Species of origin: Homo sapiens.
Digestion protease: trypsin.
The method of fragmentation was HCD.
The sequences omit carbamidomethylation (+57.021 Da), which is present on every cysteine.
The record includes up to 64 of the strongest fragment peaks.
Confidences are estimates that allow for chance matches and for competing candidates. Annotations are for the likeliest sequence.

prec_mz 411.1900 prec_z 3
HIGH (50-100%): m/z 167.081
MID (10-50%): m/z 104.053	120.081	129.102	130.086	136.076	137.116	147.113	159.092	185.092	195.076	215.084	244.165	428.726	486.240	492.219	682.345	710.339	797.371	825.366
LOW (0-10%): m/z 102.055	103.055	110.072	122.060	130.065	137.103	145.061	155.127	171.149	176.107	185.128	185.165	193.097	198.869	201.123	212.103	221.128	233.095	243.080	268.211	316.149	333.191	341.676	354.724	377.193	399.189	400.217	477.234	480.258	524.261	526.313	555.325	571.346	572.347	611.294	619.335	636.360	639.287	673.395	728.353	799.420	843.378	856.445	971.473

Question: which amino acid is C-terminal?
It is lysine (K).

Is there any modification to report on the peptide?
None to report.

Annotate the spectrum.
a1 = 102.055; imm M = 104.053; imm F = 120.081; y1-18 = 129.102; y1-17 = 130.086; imm Y = 136.076; y1 = 147.113; imm W = 159.092; a2 = 233.095; b2-18 = 243.080; y2 = 333.191; int. GYR = 377.193; y5^2 = 400.217; y6^2 = 428.726; y7-18^2 = 477.234; y3 = 480.258; y7^2 = 486.240; int. DGYR = 492.219; int. GYRF = 524.261; y4-17 = 619.335; y4 = 636.360; y5 = 799.420; y6 = 856.445; y7 = 971.473

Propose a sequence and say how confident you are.
* EMDGYRFWK (confidence 99%)

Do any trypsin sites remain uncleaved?
The sequence shows 1: after R6.